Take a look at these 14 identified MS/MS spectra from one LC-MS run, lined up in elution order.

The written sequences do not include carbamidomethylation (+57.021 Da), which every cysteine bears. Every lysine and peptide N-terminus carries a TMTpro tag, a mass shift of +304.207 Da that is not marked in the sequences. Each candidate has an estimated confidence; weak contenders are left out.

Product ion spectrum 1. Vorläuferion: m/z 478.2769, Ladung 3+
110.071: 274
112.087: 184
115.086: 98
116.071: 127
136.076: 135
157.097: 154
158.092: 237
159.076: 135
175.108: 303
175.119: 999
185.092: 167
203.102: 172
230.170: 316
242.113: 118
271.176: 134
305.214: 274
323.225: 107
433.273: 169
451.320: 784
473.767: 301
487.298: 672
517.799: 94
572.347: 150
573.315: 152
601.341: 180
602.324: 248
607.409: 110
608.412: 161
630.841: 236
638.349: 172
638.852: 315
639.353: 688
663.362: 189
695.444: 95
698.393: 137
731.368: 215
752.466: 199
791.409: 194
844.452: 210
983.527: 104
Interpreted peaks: 175.12 y1; 487.30 y4; 602.32 y5; 731.37 y6; 844.45 y7; 433.27 b1; 473.77 b5++; 573.32 b7++; 158.09 y1-NH3; 271.18 y2-NH3; 983.53 y8-NH3; 572.35 b2-NH3; 112.09 imm. R-NH3; 305.21 whole tag
Proposed sequence: QRLEDAQLR (confidence 0.99)
Matched intensity: 42%
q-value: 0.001
Source protein: Protein WWC3 (WWC3, Q9ULE0)
Organism: Homo sapiens
Order not shown by the fragments: A6-Q7

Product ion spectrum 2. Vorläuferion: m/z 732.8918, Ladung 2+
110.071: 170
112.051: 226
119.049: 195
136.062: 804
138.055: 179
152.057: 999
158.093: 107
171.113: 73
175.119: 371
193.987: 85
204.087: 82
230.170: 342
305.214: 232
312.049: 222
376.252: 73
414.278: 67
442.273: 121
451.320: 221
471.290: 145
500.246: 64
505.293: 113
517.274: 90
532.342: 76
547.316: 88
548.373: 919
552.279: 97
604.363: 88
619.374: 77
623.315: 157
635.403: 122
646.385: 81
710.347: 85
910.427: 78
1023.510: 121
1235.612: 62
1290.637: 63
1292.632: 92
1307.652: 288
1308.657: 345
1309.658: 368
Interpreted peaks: 175.12 y1; 517.27 y4; 910.43 y7; 1023.51 y8; 442.27 b1; 158.09 y1-NH3; 500.25 y4-NH3; 414.28 a1; 110.07 imm. H; 305.21 whole tag
Proposed sequence: HLTYENVER (confidence 0.90)
Matched intensity: 17%
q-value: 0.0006
Order not shown by the fragments: T3-E5, N6-E8

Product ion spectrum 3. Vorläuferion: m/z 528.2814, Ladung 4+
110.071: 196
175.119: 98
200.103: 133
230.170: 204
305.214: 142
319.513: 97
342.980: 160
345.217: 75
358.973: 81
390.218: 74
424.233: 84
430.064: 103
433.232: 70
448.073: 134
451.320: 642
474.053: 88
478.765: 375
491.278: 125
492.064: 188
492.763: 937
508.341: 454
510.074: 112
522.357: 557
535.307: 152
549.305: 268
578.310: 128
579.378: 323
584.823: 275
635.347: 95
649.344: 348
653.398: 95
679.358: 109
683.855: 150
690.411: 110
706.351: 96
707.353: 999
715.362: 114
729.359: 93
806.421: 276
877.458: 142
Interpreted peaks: 451.32 y1; 522.36 y2; 653.40 y3; 424.23 b4++; 492.76 b5++; 549.31 b6++; 584.82 b7++; 390.22 b7+++; 649.34 b8++; 433.23 b8+++; 729.36 b9++; 110.07 imm. H; 305.21 whole tag
Proposed sequence: EREQHIAECMAK (confidence 0.99)
Matched intensity: 42%
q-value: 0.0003
Source protein: Large ribosomal subunit protein mL64 (GADD45GIP1, Q8TAE8)
Organism: Homo sapiens
Order not shown by the fragments: E1-Q4
Likely co-fragmented peptide: ADSEVAQAGK/3 at m/z 528.63, with 491.28 b2; 508.34 y2; 578.31 b3; 579.38 y3; 707.35 b4; 806.42 b5; 877.46 b6

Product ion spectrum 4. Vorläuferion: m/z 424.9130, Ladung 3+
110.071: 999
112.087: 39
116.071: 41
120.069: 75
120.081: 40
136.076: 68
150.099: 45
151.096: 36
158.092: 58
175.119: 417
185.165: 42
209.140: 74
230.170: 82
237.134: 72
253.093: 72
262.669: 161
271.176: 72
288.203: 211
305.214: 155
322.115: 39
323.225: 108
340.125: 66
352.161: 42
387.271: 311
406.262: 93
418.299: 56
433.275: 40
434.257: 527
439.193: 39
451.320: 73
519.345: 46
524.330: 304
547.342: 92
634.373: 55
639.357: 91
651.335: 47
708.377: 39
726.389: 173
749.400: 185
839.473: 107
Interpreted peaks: 175.12 y1; 288.20 y2; 387.27 y3; 524.33 y4; 262.67 y4++; 639.36 y5; 726.39 y6; 839.47 y7; 434.26 b1; 547.34 b2; 634.37 b3; 749.40 b4; 158.09 y1-NH3; 271.18 y2-NH3; 708.38 y6-H2O; 406.26 a1; 519.35 a2; 209.14 internal HV-CO; 237.13 internal HV; 253.09 internal DH; 322.12 internal SDH-H2O; 340.13 internal SDH; 352.16 internal DHV; 439.19 internal SDHV; 110.07 imm. H; 112.09 imm. R-NH3; 305.21 whole tag
Proposed sequence: EISDHVLR (confidence 0.99)
Matched intensity: 86%
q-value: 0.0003
Source protein: DNA replication licensing factor MCM3 (MCM3, P25205)
Organism: Homo sapiens
Order not shown by the fragments: none

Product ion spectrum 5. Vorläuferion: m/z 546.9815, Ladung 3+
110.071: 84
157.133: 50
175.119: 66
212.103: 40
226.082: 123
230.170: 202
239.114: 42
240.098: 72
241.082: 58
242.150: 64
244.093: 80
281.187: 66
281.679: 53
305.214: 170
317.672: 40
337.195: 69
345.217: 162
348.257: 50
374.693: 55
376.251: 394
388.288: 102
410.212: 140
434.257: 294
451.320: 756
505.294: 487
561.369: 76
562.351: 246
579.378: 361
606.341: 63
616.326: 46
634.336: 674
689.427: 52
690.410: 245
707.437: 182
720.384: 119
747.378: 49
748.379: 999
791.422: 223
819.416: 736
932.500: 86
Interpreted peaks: 451.32 y1; 579.38 y2; 707.44 y3; 376.25 b1; 505.29 b2; 634.34 b3; 748.38 b4; 819.42 b5; 932.50 b6; 561.37 y2-H2O; 562.35 y2-NH3; 281.68 y2-NH3++; 689.43 y3-H2O; 690.41 y3-NH3; 616.33 b3-H2O; 348.26 a1; 606.34 a3; 720.38 a4; 791.42 a5; 226.08 internal EN-H2O; 242.15 internal LQ; 244.09 internal EN; 305.21 whole tag
Proposed sequence: AEENALQQK (confidence 0.99)
Matched intensity: 80%
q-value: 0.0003
Source protein: Desmoplakin (DSP, P15924)
Organism: Homo sapiens
Order not shown by the fragments: none

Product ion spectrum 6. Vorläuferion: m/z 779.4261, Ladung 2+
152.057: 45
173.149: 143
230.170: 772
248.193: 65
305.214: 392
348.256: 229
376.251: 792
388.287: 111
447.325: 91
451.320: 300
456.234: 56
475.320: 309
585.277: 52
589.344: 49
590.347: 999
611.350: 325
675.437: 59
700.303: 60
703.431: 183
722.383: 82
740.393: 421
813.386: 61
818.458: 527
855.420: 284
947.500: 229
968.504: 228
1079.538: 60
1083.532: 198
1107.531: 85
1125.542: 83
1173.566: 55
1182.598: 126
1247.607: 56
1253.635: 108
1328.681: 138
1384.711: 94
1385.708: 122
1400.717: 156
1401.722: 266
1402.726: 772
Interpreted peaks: 451.32 y1; 611.35 y2; 740.39 y3; 855.42 y4; 968.50 y5; 1083.53 y6; 1182.60 y7; 376.25 b1; 475.32 b2; 590.35 b3; 703.43 b4; 818.46 b5; 947.50 b6; 1107.53 b7; 722.38 y3-H2O; 348.26 a1; 447.33 a2; 675.44 a4; 1079.54 a7; 305.21 whole tag
Proposed sequence: AVDIDECK (confidence 0.99)
Matched intensity: 64%
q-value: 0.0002
Source protein: Fibrillin-2 (FBN2, P35556)
Organism: Homo sapiens
Order not shown by the fragments: none

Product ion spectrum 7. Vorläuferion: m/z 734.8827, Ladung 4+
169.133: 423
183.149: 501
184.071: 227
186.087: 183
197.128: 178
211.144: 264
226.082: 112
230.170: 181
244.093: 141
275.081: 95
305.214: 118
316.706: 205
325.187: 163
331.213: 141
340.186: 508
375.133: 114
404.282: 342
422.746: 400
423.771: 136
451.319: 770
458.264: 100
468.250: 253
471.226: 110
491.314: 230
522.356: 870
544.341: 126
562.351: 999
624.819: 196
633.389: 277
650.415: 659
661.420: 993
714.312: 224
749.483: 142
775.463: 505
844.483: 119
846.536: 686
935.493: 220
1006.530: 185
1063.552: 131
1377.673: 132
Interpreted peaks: 451.32 y1; 522.36 y2; 650.42 y3; 749.48 y4; 846.54 y5; 423.77 y5++; 404.28 b1; 491.31 b2; 562.35 b3; 661.42 b4; 775.46 b5; 935.49 b6; 1006.53 b7; 1063.55 b8; 1377.67 b11; 633.39 y3-NH3; 544.34 b3-H2O; 169.13 internal PV-CO; 183.15 internal PI-CO; 186.09 internal GQ; 197.13 internal PV; 211.14 internal PI; 226.08 internal NE-H2O; 244.09 internal NE; 275.08 internal NC; 325.19 internal PVQ; 340.19 internal EPI; 375.13 internal EMN; 471.23 internal PIEM; 714.31 internal PIEMNE; 305.21 whole tag
Proposed sequence: VSAVNCAGQGEPIEMNEPVQAK (confidence 0.99)
Matched intensity: 85%
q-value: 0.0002
Source protein: Titin (TTN, Q8WZ42)
Organism: Homo sapiens
Order not shown by the fragments: Q9-E11, P12-E17

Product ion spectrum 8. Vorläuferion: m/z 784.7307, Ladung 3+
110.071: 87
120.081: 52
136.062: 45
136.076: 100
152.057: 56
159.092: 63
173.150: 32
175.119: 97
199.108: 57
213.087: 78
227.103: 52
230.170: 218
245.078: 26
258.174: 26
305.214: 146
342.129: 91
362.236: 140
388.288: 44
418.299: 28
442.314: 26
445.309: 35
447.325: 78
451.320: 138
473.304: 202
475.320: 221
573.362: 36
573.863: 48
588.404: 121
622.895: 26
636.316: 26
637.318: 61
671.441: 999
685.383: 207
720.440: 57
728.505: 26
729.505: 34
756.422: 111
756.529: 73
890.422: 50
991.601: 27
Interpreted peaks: 175.12 y1; 258.17 y4++; 362.24 b1; 890.42 b5; 136.08 imm. Y; 305.21 whole tag
Proposed sequence: GYSYDLEVEQAYDLARR (confidence 0.90)
Matched intensity: 14%
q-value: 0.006
Source protein: Proteasome subunit beta type-5 (PSMB5, P28074)
Organism: Homo sapiens
Order not shown by the fragments: Y2-D5, L6-D13, L14-R16

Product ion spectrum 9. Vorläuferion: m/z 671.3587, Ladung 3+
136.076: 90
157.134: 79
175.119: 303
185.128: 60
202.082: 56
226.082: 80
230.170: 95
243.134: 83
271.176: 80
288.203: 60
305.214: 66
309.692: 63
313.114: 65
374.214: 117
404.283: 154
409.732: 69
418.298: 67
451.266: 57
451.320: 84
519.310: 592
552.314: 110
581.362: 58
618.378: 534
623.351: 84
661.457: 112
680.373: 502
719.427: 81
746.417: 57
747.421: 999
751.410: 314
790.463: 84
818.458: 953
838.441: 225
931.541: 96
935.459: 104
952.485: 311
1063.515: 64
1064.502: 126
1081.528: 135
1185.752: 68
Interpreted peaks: 175.12 y1; 288.20 y2; 451.27 y3; 552.31 y4; 623.35 y5; 680.37 y6; 751.41 y7; 838.44 y8; 952.49 y9; 1081.53 y10; 404.28 b1; 519.31 b2; 618.38 b3; 747.42 b4; 818.46 b5; 931.54 b6; 271.18 y2-NH3; 935.46 y9-NH3; 1063.52 y10-H2O; 1064.50 y10-NH3; 719.43 a4; 790.46 a5; 157.13 internal AL-CO; 185.13 internal AL; 202.08 internal NS; 243.13 internal LE; 136.08 imm. Y; 305.21 whole tag
Proposed sequence: VDVEALENSAGATYIR (confidence 0.99)
Matched intensity: 87%
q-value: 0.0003
Source protein: Signal recognition particle subunit SRP72 (SRP72, O76094)
Organism: Homo sapiens
Order not shown by the fragments: none

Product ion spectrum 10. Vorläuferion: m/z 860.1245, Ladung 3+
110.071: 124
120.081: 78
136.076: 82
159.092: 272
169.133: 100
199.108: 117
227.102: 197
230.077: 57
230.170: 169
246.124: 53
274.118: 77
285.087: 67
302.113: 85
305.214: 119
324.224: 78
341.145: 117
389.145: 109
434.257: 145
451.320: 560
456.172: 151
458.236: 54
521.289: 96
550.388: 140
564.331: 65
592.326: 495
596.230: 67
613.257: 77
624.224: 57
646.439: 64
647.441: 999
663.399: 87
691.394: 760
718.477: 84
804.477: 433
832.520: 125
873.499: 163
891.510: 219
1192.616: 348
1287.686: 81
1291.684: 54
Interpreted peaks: 451.32 y1; 550.39 y2; 647.44 y3; 324.22 y3++; 718.48 y4; 832.52 y6; 1287.69 y10; 434.26 b1; 521.29 b2; 592.33 b3; 691.39 b4; 804.48 b5; 891.51 b6; 1192.62 b8; 1291.68 b9; 873.50 b6-H2O; 564.33 a3; 663.40 a4; 199.11 internal PE-CO; 227.10 internal PE; 230.08 internal ND; 246.12 internal SW-CO; 274.12 internal SW; 302.11 internal WD; 341.15 internal PEN; 389.15 internal SWD; 456.17 internal PEND; 159.09 imm. W; 305.21 whole tag
Proposed sequence: ESAVLSWDVPENDGGAPVK (confidence 0.99)
Matched intensity: 87%
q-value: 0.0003
Source protein: Titin (TTN, Q8WZ42)
Organism: Homo sapiens
Order not shown by the fragments: W7-D8, P10-D13

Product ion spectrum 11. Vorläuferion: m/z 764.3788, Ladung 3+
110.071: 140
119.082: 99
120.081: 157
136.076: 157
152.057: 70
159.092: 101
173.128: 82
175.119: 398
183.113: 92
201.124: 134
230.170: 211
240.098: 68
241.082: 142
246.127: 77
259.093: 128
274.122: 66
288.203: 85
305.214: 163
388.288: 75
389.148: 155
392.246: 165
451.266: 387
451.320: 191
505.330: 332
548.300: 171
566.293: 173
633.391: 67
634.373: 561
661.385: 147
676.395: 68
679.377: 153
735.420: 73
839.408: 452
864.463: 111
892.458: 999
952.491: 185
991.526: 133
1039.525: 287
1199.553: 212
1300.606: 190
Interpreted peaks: 175.12 y1; 288.20 y2; 451.27 y3; 566.29 y4; 679.38 y5; 839.41 y6; 952.49 y7; 1039.53 y8; 1199.55 y9; 1300.61 y10; 392.25 b1; 505.33 b2; 634.37 b3; 892.46 b5; 991.53 b6; 864.46 a5; 173.13 internal VT-CO; 183.11 internal VT-H2O; 201.12 internal VT; 241.08 internal EE-H2O; 246.13 internal IC-CO; 259.09 internal EE; 274.12 internal IC; 389.15 internal CLD; 136.08 imm. Y; 305.21 whole tag
Proposed sequence: SLEEEVTCSICLDYLR (confidence 0.99)
Matched intensity: 79%
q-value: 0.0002
Source protein: Tripartite motif-containing protein 26 (TRIM26, Q12899)
Organism: Homo sapiens
Order not shown by the fragments: none

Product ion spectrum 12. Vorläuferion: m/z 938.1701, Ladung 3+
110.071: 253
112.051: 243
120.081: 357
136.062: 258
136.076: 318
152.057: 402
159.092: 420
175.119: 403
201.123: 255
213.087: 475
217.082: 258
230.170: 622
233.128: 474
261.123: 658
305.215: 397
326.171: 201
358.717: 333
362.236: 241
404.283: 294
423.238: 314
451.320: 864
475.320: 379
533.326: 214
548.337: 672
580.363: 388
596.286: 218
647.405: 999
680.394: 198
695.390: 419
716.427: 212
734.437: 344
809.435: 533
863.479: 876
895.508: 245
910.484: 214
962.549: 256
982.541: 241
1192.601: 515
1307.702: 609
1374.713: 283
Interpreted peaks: 451.32 y1; 580.36 y2; 695.39 y3; 895.51 y5; 982.54 y6; 1307.70 y9; 362.24 b1; 548.34 b3; 647.41 b4; 734.44 b5; 863.48 b6; 962.55 b7; 1192.60 b9; 716.43 b5-H2O; 1374.71 b11-H2O; 201.12 internal IS; 213.09 internal PD; 217.08 internal SE; 326.17 internal IPD; 305.22 whole tag
Proposed sequence: GSVVSEVDDISIPDLSSLDEK (confidence 0.99)
Matched intensity: 55%
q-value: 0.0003
Source protein: Leucine-rich repeat flightless-interacting protein 2 (LRRFIP2, Q9Y608)
Organism: Homo sapiens
Order not shown by the fragments: S2-V3, I10-I12, P13-L15, S17-L18

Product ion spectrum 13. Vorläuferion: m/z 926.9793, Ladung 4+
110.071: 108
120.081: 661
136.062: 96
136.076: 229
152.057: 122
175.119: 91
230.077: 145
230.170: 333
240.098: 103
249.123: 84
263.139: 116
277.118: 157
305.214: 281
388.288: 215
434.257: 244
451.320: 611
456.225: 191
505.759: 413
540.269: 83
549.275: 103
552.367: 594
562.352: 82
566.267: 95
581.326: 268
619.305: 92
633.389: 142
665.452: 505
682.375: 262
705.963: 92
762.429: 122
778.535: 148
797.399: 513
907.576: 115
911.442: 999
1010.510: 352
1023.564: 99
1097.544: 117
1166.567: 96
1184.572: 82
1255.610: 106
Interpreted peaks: 451.32 y1; 552.37 y2; 665.45 y3; 778.54 y4; 907.58 y5; 705.96 y7++; 1023.56 y12++; 434.26 b1; 581.33 b2; 682.38 b3; 797.40 b4; 911.44 b5; 1010.51 b6; 1097.54 b7; 1184.57 b8; 1255.61 b9; 1166.57 b8-H2O; 230.08 internal DN; 249.12 internal FT; 277.12 internal FE; 562.35 internal KE; 633.39 internal EAK; 762.43 internal EEAK; 120.08 imm. F; 305.21 whole tag
Proposed sequence: EFTDNVSSAFEQDDFEEAKEILTK (confidence 0.99)
Matched intensity: 74%
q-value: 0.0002
Source protein: Iron-sulfur cluster co-chaperone protein HscB (HSCB, Q8IWL3)
Organism: Homo sapiens
Order not shown by the fragments: F10-Q12, D13-E17, A18-K19

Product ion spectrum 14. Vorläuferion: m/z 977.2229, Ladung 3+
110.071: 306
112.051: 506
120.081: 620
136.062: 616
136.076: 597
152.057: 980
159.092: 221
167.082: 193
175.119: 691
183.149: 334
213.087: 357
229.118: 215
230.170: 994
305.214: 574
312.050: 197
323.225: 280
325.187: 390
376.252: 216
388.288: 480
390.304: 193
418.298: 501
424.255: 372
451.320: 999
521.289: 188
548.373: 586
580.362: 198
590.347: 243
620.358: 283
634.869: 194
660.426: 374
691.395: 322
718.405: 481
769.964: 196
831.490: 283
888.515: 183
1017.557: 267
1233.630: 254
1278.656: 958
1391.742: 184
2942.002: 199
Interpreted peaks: 175.12 y1; 1278.66 y12; 1391.74 y13; 418.30 b1; 660.43 b3; 769.96 b8++; 390.30 a1; 120.08 imm. F; 305.21 whole tag
Proposed sequence: LLEFNQGKLPFAAAQIGNSFR (confidence 0.90)
Matched intensity: 26%
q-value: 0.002
Source protein: Glycine--tRNA ligase (GARS1, P41250)
Organism: Homo sapiens
Order not shown by the fragments: L2-E3, F4-K8, P10-F20

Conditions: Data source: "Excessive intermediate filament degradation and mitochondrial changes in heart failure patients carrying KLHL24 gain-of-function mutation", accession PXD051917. The sample under study is from Homo sapiens. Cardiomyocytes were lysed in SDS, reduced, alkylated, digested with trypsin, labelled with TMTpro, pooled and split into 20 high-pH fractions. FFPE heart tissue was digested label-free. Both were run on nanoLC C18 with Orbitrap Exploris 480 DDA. Protease for the digest: trypsin. Which instrument and fragmentation? Orbitrap Exploris 480 and HCD.